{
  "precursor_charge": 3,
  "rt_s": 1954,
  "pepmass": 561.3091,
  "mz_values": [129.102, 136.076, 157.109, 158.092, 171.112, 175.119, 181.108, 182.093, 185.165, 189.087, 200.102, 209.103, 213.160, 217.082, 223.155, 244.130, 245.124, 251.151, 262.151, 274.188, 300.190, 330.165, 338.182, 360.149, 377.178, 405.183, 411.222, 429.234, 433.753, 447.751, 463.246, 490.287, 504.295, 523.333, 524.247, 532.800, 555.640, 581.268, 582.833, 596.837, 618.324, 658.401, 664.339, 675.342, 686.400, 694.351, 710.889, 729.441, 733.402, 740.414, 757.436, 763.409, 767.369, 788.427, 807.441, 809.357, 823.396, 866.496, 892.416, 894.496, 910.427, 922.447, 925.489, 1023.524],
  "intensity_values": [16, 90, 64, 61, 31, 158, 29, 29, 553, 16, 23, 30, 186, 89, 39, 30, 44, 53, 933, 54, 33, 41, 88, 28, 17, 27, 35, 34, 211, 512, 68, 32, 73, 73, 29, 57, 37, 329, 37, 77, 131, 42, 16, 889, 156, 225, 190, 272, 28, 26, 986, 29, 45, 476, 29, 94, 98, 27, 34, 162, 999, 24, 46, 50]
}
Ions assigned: 136.08: imm Y, 157.11: y(1)-H2O, 158.09: y(1)-NH3, 171.11: int LG, 175.12: y(1), 181.11: int AH-CO, 209.10: int AH, 223.16: int HL-CO, 245.12: y(2)-NH3, 251.15: int HL, 262.15: y(2), 360.15: y(3)-NH3, 377.18: y(3), 447.75: b(8)^2+, 463.25: y(9)^2+, 504.30: b(9)^2+, 523.33: b(5), 532.80: b(10)^2+, 596.84: b(12)^2+, 618.32: y(6), 658.40: a(6), 675.34: y(7), 686.40: b(6), 710.89: b(14)^2+, 729.44: a(7), 740.41: b(7)-NH3, 757.44: b(7), 763.41: y(15)^2+, 788.43: y(8), 866.50: a(8), 894.50: b(8), 925.49: y(9)
Likeliest peptide: RPIVGYAHLGGALDSR, near certain
Elemental formula: C74H120N24O21; Monoisotopic mass: 1680.9060 Da; Share of listed intensity explained: 62%; Bonds covered: 11 of 15; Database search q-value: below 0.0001; Measured neutral mass: 1680.905 Da; Order not shown by the fragments: P2-G5, G11-A12
Likely interfering peptide: VISELGGEYR, 2+, precursor 561.79. Ions: 213.16: b(2), 300.19: b(3), 338.18: y(2), 429.23: b(4), 524.25: y(4), 581.27: y(5), 694.35: y(6), 823.40: y(7), 910.43: y(8)

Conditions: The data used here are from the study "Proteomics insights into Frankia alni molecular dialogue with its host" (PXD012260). The sample derives from Frankia alni ACN14a. The sample: strain: ACN14a. The digesting enzyme was trypsin. Which instrument? Q Exactive.